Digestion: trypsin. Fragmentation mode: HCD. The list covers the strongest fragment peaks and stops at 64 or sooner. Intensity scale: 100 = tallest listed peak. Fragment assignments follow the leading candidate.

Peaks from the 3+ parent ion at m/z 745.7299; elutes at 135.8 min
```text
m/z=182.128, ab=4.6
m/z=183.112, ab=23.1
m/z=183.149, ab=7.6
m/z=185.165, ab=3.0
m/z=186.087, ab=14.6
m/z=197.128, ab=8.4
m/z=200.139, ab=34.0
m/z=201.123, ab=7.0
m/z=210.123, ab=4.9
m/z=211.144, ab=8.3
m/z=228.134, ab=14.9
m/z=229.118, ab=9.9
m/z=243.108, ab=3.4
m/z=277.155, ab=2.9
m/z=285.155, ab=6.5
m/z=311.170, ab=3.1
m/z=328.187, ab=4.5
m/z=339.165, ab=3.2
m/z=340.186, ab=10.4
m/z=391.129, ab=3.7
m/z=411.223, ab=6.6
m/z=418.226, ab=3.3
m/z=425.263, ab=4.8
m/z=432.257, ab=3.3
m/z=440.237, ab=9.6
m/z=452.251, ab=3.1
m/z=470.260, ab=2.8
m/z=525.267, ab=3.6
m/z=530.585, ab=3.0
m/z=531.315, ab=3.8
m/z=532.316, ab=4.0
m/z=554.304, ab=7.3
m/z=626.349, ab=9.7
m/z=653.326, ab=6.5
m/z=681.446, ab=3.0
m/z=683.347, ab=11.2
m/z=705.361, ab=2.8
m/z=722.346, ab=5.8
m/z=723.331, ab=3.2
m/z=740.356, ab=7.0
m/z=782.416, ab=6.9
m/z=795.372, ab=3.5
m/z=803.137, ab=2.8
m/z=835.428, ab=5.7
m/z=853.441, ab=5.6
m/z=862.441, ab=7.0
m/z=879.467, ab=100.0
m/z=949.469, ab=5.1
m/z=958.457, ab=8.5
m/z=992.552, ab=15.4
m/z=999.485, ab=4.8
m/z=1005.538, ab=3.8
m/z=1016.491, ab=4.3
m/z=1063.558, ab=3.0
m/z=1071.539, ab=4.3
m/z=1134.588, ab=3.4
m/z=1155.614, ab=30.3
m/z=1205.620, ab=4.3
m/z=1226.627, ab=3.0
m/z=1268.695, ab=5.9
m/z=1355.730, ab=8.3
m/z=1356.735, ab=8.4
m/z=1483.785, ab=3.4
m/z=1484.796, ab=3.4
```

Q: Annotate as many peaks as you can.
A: {"y3 +LHR": 425.263, "y4 +E": 554.304, "y5 +E": 683.347, "y6 +V": 782.416, "y7 +P": 879.467, "y7^2": 440.237, "y8 +I": 992.552, "y9 +Y": 1155.614, "y10 +I": 1268.695, "y11 +S": 1355.730, "y12 +Q": 1483.785, "b2 +QV": 228.134, "b2-H2O": 210.123, "b8-H2O": 862.441, "b9-H2O": 949.469, "a2": 200.139, "int SI-H2O": 183.112, "int PL-CO": 183.149, "int AN": 186.087, "int VP": 197.128, "int SI": 201.123, "int PL": 211.144, "int VE": 229.118, "int NQ": 243.108, "int IY": 277.155, "int PLE": 340.186, "int PLEA": 411.223, "int PLEAN": 525.267, "int PLEANQ": 653.326, "y11+i": 1356.735, "y12+i": 1484.796}

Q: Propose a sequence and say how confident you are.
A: QVPLEANQSIYIPVEELHR
Probability correct: 0.99